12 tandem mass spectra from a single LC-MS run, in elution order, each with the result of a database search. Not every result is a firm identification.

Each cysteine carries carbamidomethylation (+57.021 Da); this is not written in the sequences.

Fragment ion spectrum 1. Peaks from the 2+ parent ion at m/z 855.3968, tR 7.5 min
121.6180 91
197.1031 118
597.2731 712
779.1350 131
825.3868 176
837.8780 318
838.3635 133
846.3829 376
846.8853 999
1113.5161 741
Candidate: GRGNPDSFHSASHGAGR (60%)
Fragment annotation: 197.1031 [b2-NH3], 597.2731 [b6], 846.3829 [precursor-H2O++], 846.8853 [precursor-NH3++], 1113.5161 [y11]

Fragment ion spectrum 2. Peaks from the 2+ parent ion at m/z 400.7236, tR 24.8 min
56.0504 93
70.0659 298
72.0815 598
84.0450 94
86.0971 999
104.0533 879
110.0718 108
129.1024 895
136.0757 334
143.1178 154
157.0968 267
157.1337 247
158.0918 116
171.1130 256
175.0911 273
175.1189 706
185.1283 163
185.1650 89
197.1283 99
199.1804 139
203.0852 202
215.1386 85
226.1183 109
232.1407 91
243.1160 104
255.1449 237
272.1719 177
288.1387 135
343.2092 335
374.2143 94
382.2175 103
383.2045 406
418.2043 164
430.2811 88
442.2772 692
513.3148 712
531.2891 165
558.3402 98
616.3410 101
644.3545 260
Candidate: GVMAVAPR (90%)
Mass error: -6.0 ppm | Order not fixed by the main ion series: G1-V2
Fragment annotation: 70.0659 [immonium P], 72.0815 [immonium V], 104.0533 [immonium M], 129.1024 [a2], 143.1178 [internal AV-CO], 157.0968 [b2], 158.0918 [y1-NH3], 171.1130 [internal AV], 175.0911 [internal MA-CO], 175.1189 [y1], 203.0852 [internal MA], 255.1449 [y2-NH3], 272.1719 [y2], 288.1387 [b3], 343.2092 [y3], 442.2772 [y4], 513.3148 [y5], 644.3545 [y6]

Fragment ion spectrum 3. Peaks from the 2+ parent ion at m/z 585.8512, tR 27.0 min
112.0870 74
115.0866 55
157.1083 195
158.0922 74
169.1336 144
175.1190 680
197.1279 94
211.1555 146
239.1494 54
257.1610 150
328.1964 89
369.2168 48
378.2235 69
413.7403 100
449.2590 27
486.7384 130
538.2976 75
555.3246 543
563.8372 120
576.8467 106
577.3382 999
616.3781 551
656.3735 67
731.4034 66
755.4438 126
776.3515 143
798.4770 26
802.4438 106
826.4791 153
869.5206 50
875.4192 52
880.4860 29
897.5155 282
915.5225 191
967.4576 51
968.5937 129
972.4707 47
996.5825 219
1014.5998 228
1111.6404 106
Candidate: RVLADTVAAVR (99%)
Mass error: -0.2 ppm | Order not fixed by the main ion series: none
Fragment annotation: 112.0870 [immonium R-NH3], 157.1083 [y1-H2O], 158.0922 [y1-NH3], 175.1190 [y1], 239.1494 [b2-NH3], 257.1610 [y2-NH3], 328.1964 [y3-NH3], 369.2168 [b7-H2O++], 378.2235 [b7++], 413.7403 [b8++], 449.2590 [b9++], 538.2976 [b5-NH3], 555.3246 [b5], 576.8467 [precursor-H2O++], 577.3382 [precursor-NH3++], 616.3781 [y6], 656.3735 [b6], 731.4034 [y7], 755.4438 [b7], 802.4438 [y8], 826.4791 [b8], 869.5206 [a9], 880.4860 [b9-NH3], 897.5155 [b9], 915.5225 [y9], 968.5937 [a10], 996.5825 [b10], 1014.5998 [y10]

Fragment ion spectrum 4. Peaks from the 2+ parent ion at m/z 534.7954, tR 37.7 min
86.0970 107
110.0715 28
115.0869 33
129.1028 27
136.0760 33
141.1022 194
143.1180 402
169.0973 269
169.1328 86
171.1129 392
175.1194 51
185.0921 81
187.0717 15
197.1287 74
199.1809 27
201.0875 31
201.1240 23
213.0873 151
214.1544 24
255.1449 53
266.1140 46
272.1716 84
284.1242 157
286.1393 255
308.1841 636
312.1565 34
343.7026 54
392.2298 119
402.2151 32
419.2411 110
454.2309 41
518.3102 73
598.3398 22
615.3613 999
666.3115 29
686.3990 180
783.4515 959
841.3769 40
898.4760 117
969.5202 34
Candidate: VADPAPVFPR (99%)
Mass error: -0.1 ppm | Order not fixed by the main ion series: none
Fragment annotation: 141.1022 [internal PA-CO], 143.1180 [a2], 169.0973 [internal PA], 169.1328 [internal PV-CO], 171.1129 [b2], 175.1194 [y1], 185.0921 [internal DP-CO], 187.0717 [internal AD], 197.1287 [internal PV], 213.0873 [internal DP], 255.1449 [y2-NH3], 272.1716 [y2], 284.1242 [internal ADP], 286.1393 [b3], 308.1841 [y5++], 343.7026 [y6++], 392.2298 [y7++], 402.2151 [y3-NH3], 419.2411 [y3], 454.2309 [b5], 518.3102 [y4], 598.3398 [y5-NH3], 615.3613 [y5], 686.3990 [y6], 783.4515 [y7], 898.4760 [y8], 969.5202 [y9]

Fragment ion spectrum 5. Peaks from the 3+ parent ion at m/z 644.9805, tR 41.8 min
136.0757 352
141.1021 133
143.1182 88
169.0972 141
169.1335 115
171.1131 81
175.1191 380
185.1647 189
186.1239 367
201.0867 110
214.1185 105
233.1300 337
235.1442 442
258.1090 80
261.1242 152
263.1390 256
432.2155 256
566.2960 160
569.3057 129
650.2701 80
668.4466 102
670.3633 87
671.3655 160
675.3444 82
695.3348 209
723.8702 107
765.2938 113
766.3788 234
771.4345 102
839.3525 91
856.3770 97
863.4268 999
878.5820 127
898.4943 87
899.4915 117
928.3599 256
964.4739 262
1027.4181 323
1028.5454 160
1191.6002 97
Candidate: NVQGAEAEGITPAEYVER (90%)
Mass error: -1.5 ppm | Order not fixed by the main ion series: N1-V2, Q3-G9, Y15-E17
Fragment annotation: 136.0757 [immonium Y], 141.1021 [internal PA-CO], 143.1182 [internal GI-CO], 169.0972 [internal PA], 171.1131 [internal GI], 175.1191 [y1], 186.1239 [a2], 201.0867 [internal AE], 214.1185 [b2], 235.1442 [internal YV-CO], 258.1090 [internal GAE], 263.1390 [internal YV], 432.2155 [y7++], 566.2960 [y4], 695.3348 [y5], 766.3788 [y6], 839.3525 [b9-NH3], 856.3770 [b9], 863.4268 [y7], 964.4739 [y8]

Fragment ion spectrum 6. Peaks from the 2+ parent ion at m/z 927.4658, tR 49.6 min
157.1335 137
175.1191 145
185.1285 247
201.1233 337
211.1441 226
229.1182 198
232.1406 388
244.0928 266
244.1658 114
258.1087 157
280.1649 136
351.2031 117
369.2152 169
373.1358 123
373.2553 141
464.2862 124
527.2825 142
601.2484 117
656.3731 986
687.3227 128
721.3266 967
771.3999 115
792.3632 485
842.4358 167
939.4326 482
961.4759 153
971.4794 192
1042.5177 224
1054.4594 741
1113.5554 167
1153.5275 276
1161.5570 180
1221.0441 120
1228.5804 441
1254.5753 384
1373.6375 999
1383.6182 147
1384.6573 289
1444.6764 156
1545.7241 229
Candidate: ALVDAGVDAAEADPADVVR (99%)
Mass error: +0.2 ppm | Order not fixed by the main ion series: A1-L2, V3-G6, P14-D16
Fragment annotation: 157.1335 [a2], 175.1191 [y1], 185.1285 [b2], 244.0928 [internal DAG], 258.1087 [internal DAA], 373.2553 [y3], 527.2825 [b6], 656.3731 [y6], 771.3999 [y7], 842.4358 [y8], 971.4794 [y9], 1042.5177 [y10], 1113.5554 [y11], 1228.5804 [y12]
Looks chimeric with: DIDQETVDFAPNYDGR (2+), giving 229.1182 [b2], 232.1406 [y2], 601.2484 [b5], 721.3266 [y6], 792.3632 [y7], 939.4326 [y8], 1054.4594 [y9], 1153.5275 [y10], 1254.5753 [y11], 1383.6182 [y12]

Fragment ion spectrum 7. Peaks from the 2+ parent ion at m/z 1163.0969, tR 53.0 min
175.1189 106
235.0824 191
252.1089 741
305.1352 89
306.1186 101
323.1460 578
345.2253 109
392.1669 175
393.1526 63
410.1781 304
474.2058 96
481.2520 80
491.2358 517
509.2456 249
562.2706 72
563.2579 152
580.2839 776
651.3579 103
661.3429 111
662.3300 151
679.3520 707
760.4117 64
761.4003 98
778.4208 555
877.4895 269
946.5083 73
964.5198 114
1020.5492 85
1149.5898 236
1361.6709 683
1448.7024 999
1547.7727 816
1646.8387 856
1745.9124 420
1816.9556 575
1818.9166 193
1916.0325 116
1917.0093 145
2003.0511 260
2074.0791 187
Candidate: NHASVAVVVSPDEYAQLAEAVR (99%)
Mass error: +1.4 ppm | Order not fixed by the main ion series: N1-H2, P11-D12, Y14-E19, A20-V21
Fragment annotation: 175.1189 [y1], 235.0824 [b2-NH3], 252.1089 [b2], 305.1352 [b3-H2O], 306.1186 [b3-NH3], 323.1460 [b3], 345.2253 [y3], 392.1669 [b4-H2O], 393.1526 [b4-NH3], 410.1781 [b4], 481.2520 [a5], 491.2358 [b5-H2O], 509.2456 [b5], 562.2706 [b6-H2O], 563.2579 [b6-NH3], 580.2839 [b6], 651.3579 [a7], 661.3429 [b7-H2O], 662.3300 [b7-NH3], 679.3520 [b7], 760.4117 [b8-H2O], 761.4003 [b8-NH3], 778.4208 [b8], 877.4895 [b9], 946.5083 [b10-H2O], 964.5198 [b10], 1020.5492 [y9], 1149.5898 [y10], 1361.6709 [y12], 1448.7024 [y13], 1547.7727 [y14], 1646.8387 [y15], 1745.9124 [y16], 1816.9556 [y17], 2003.0511 [y19], 2074.0791 [y20]

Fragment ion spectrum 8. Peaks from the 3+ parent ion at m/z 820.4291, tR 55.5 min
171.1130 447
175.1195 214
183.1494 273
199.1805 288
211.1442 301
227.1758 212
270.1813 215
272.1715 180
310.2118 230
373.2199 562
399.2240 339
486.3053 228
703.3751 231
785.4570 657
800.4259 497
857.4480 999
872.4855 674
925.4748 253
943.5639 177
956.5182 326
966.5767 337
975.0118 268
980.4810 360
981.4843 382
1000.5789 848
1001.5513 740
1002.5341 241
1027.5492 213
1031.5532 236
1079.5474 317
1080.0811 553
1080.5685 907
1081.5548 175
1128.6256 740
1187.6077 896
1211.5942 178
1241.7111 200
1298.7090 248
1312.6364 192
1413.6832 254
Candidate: AVVAEAGVGGFNTVWESPTTLPTR (90%)
Mass error: +6.6 ppm | Order not fixed by the main ion series: A1-V2, A4-V14, W15-E16, P18-T20, P22-T23
Fragment annotation: 171.1130 [b2], 175.1195 [y1], 270.1813 [b3], 373.2199 [y3], 399.2240 [internal VVAE], 486.3053 [y4], 785.4570 [y7], 872.4855 [y8], 1187.6077 [y10]

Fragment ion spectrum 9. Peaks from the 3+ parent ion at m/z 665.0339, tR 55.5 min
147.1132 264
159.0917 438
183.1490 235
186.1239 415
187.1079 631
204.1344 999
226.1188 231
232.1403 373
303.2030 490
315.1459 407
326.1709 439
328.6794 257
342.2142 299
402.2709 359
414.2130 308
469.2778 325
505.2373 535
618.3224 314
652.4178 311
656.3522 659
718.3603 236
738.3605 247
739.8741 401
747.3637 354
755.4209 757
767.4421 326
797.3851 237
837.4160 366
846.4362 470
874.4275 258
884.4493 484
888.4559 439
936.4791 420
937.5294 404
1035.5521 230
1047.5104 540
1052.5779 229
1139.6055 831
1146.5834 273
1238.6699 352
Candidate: KNVWQVVSDGLDHIVVGK (99%)
Mass error: +0.3 ppm | Order not fixed by the main ion series: K1-V3, W4-Q5, G10-L11
Fragment annotation: 147.1132 [y1], 159.0917 [immonium W], 186.1239 [y2-H2O], 187.1079 [y2-NH3], 204.1344 [y2], 226.1188 [b2-NH3], 303.2030 [y3], 315.1459 [internal WQ], 328.6794 [b5++], 342.2142 [b3], 402.2709 [y4], 414.2130 [internal VWQ], 469.2778 [y9++], 652.4178 [y6], 656.3522 [b5], 739.8741 [b13++], 755.4209 [b6], 767.4421 [y7], 1035.5521 [y10-NH3], 1052.5779 [y10], 1139.6055 [y11], 1238.6699 [y12]

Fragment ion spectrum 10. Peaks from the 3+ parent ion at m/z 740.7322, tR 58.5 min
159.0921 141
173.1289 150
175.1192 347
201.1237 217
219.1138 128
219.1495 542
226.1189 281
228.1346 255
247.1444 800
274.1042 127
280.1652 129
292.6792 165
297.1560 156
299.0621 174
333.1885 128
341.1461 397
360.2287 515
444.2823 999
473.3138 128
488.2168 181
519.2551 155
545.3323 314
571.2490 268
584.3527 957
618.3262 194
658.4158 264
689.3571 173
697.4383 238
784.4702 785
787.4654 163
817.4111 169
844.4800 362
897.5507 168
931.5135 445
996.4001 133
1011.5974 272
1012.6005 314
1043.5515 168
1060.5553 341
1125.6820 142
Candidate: FVILPQDFTVESGELTPSLK (99%)
Mass error: +1.0 ppm | Order not fixed by the main ion series: F1-V2, P5-V10, P17-K20
Fragment annotation: 173.1289 [internal TV-CO], 201.1237 [internal TV], 219.1495 [a2], 226.1189 [internal PQ], 247.1444 [b2], 274.1042 [internal ESG], 341.1461 [internal PQD], 360.2287 [b3], 444.2823 [y4], 473.3138 [b4], 488.2168 [internal PQDF], 545.3323 [y5], 658.4158 [y6], 787.4654 [y7], 817.4111 [y15-NH3++], 844.4800 [y8], 931.5135 [y9], 1043.5515 [b9-H2O], 1060.5553 [y10]

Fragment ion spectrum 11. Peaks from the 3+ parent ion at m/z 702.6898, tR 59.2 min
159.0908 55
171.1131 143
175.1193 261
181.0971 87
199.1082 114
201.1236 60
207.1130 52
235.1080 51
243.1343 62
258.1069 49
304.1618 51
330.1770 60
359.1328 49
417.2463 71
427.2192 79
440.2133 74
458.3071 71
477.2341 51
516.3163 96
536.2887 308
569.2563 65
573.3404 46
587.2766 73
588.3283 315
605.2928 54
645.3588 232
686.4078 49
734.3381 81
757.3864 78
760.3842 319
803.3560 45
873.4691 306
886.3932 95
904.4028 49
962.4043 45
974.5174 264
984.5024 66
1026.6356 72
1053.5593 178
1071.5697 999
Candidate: FSLEGAESTIPTLDEVLER (99%)
Mass error: -2.5 ppm | Order not fixed by the main ion series: F1-S2, L3-E4, G5-A6, S8-I10
Fragment annotation: 171.1131 [internal PT-CO], 175.1193 [y1], 181.0971 [internal PT-H2O], 199.1082 [internal PT], 201.1236 [internal SL], 207.1130 [a2], 235.1080 [b2], 243.1343 [internal LE], 258.1069 [internal EGA], 304.1618 [y2], 417.2463 [y3], 427.2192 [internal PTLD], 477.2341 [b4], 516.3163 [y4], 536.2887 [y9++], 605.2928 [b6], 645.3588 [y5], 734.3381 [b7], 760.3842 [y6], 803.3560 [b8-H2O], 873.4691 [y7], 904.4028 [b9-H2O], 974.5174 [y8], 1053.5593 [y9-H2O], 1071.5697 [y9]

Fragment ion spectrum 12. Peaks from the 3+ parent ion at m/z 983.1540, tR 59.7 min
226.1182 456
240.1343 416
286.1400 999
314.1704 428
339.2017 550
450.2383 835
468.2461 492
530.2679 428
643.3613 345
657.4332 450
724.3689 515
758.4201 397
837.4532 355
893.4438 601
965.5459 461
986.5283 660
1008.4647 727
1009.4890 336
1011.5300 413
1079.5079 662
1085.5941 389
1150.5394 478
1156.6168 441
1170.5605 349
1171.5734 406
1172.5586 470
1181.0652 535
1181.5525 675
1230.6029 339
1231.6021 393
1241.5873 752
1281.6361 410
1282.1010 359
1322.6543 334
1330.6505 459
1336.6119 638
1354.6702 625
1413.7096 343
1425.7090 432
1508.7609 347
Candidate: GLEMVLGQEVDIEVVGEAADGSEAVTMAK (90%)
Mass error: +6.8 ppm | Order not fixed by the main ion series: G1-V5, L6-D11, I12-E13, G16-E17, G21-V25, T26-K29
Fragment annotation: 286.1400 [internal VGE], 450.2383 [y4], 530.2679 [b5], 893.4438 [y9], 1008.4647 [y10], 1079.5079 [y11], 1150.5394 [y12], 1171.5734 [b11], 1336.6119 [y14], 1413.7096 [b13]

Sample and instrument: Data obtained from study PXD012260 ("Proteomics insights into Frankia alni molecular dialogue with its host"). Sample species: Frankia alni ACN14a. Proteomic profiling of the nitrogen-fixing actinobacterium Frankia alni ACN14a to define proteins involved in its molecular dialogue with its actinorhizal plant host. Proteins briefly run into SDS-PAGE, excised as a single band, trypsin-digested; peptides analysed by nanoLC-MS/MS on a Q Exactive HF. Experimental condition: strain: ACN14a. Enzyme used for proteolysis: trypsin.